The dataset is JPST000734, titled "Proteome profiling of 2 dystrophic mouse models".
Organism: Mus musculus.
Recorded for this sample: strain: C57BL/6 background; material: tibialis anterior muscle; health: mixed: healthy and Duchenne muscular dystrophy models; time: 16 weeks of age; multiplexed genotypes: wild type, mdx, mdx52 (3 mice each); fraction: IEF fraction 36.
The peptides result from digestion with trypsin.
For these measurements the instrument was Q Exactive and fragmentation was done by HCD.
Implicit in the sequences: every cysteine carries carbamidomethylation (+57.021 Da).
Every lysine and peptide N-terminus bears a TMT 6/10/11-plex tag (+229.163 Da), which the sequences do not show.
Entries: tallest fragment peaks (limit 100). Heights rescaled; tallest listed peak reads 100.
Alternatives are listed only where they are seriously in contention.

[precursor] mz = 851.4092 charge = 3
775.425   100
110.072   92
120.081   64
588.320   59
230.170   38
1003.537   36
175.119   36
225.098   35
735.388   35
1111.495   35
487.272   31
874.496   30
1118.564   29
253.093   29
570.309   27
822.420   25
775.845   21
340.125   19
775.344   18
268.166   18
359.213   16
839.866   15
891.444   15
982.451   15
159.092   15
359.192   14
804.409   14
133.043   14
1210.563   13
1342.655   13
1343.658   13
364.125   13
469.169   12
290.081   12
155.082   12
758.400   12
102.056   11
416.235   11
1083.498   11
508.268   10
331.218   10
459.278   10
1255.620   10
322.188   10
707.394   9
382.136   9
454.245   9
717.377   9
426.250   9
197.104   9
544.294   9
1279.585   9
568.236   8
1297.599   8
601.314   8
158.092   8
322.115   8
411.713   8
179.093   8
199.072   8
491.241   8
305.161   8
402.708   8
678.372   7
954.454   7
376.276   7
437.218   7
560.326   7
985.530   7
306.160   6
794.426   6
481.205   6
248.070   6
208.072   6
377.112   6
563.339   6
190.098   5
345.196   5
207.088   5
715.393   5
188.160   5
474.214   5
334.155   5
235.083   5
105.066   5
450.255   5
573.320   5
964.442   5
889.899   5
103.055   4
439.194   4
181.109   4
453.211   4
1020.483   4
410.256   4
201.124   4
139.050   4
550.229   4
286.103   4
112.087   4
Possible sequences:
#1 EGATFSCEVSHDEVPGLWFR (99%)
Modified residues: only the fixed ones; Elemental formula: C111[13C]4H167N28[15N]O35S; Calculated mass: 2551.2005 Da; Precursor error: +2.1 ppm; Share of listed intensity explained: 86%; Bonds covered: 18 of 19; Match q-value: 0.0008; Source protein: non-specific serine/threonine protein kinase (Obscn, J9JIB2); Protein positions: 64-83; Protein's organism: Mus musculus
Interpreted peaks:
102.06,imm E
110.07,imm H
112.09,imm R-NH3
120.08,imm F
133.04,imm C(cam)
155.08,PG internal
158.09,y1-NH3
159.09,imm W
175.12,y1
197.10,SH-CO internal
207.09,SH-H2O internal
225.10,SH internal
230.17,tag ion
248.07,SC internal
253.09,HD internal
268.17,PGL internal
290.08,CE internal
305.16,y2-NH3
306.16,WF-CO internal
322.12,SHD-H2O internal
322.19,y2
331.22,a1
334.16,WF internal
340.13,SHD internal
359.21,b1
364.13,HDE-H2O internal
377.11,SCE internal
382.14,HDE internal
416.24,b2
439.19,VSHD internal
453.21,EVSH internal
454.25,PGLW internal
459.28,a3
469.17,SHDE internal
481.21,HDEV internal
487.27,b3
491.24,y3-NH3
508.27,y3
560.33,a4
570.31,b4-H2O
588.32,b4
601.31,PGLWF internal
678.37,y5
707.39,a5
717.38,b5-H2O
735.39,b5
758.40,y6-NH3
775.34,b12 2+
775.43,y6
775.85,b12 2+ isotope
794.43,a6
804.41,b6-H2O
822.42,b6
839.87,b13 2+
874.50,y7
954.45,a7
964.44,b7-H2O
982.45,b7
985.53,y8-H2O
1003.54,y8
1083.50,a8
1111.50,b8
1118.56,y9
1210.56,b9
1255.62,y10
1279.59,b10-H2O
1297.60,b10
1342.66,y11
1343.66,y11 isotope